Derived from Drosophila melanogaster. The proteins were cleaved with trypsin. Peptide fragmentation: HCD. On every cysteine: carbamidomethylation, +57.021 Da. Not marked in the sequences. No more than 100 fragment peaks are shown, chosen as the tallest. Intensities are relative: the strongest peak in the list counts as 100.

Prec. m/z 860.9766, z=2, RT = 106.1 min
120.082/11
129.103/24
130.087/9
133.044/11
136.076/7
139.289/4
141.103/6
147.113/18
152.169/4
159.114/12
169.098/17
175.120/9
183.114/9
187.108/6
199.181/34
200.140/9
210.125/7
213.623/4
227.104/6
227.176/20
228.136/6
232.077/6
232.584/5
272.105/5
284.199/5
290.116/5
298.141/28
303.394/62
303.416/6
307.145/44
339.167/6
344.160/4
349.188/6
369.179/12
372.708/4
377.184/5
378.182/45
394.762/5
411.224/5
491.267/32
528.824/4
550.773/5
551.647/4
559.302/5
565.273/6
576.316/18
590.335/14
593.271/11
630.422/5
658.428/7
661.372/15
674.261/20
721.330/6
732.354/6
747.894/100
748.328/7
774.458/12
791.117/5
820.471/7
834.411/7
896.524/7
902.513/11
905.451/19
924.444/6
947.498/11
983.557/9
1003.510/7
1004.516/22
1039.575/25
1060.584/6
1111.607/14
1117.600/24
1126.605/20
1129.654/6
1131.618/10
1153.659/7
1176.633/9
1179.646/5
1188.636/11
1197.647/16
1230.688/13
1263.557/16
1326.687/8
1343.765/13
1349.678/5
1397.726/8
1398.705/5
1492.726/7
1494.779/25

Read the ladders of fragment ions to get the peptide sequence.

The neutral mass of the precursor (m/z 860.9766, 2+) is 1719.939 Da.

y series (read from the C-terminus; start 19.018, water plus a proton):
y1 147.113: +128.095 = K
y2 307.145: +160.032 = C(+57.02)
y3 378.182: +71.037 = A
y4 491.267: +113.085 = L/I
y5 590.335: +99.068 = V
y6 661.372: +71.037 = A
y7 774.458: +113.086 = L/I
y8 902.513: +128.055 = Q
y9 1039.575: +137.062 = H
y10 1126.605: +87.030 = S
y11 1197.647: +71.042 = A
y12 1326.687: +129.040 = E
y13 1397.726: +71.039 = A
y14 1494.779: +97.053 = P
MH+ minus the last y ion: 226.17 = possibly L/I + L/I

The b series is read from the N-terminus and starts from a proton (1.007):
b2 227.176: +226.169 = possibly L/I + L/I
b ion 947.498: +720.322 = a gap that this step does not resolve
b ion 1060.584: +113.086 = L/I
b ion 1131.618: +71.034 = A
b ion 1230.688: +99.070 = V
b ion 1343.765: +113.077 = L/I
What remains between the final b ion and the whole peptide (MH+, less water)? 359.17 = a gap that this step does not resolve

Partial sequence: [gap 226.169]PAEASHQLAVLACK. Mass does not tell L from I, so L stands for either.

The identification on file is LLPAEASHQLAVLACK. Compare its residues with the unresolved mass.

- LL: calculated 226.168, observed 226.169
Peptide mass: 1719.934 Da (calculated).

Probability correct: 0.99
Fragment annotation:
- y1-H2O, 129.103
- y1-NH3, 130.087
- imm C(cam), 133.044
- internal-PA-CO, 141.103
- y1, 147.113
- internal-PA, 169.098
- a2, 199.181
- b2, 227.176
- internal-AC, 232.077
- internal-LAV, 284.199
- y2-NH3, 290.116
- internal-PAE, 298.141
- y2, 307.145
- internal-PAEA, 369.179
- y3, 378.182
- internal-LPAE, 411.224
- y4, 491.267
- y5, 590.335
- internal-PAEASH, 593.271
- y6, 661.372
- y14++, 747.894
- y7, 774.458
- y8, 902.513
- b9, 947.498
- y9, 1039.575
- b10, 1060.584
- y10, 1126.605
- b11, 1131.618
- y11, 1197.647
- b12, 1230.688
- y12, 1326.687
- b13, 1343.765
- y13, 1397.726
- y14, 1494.779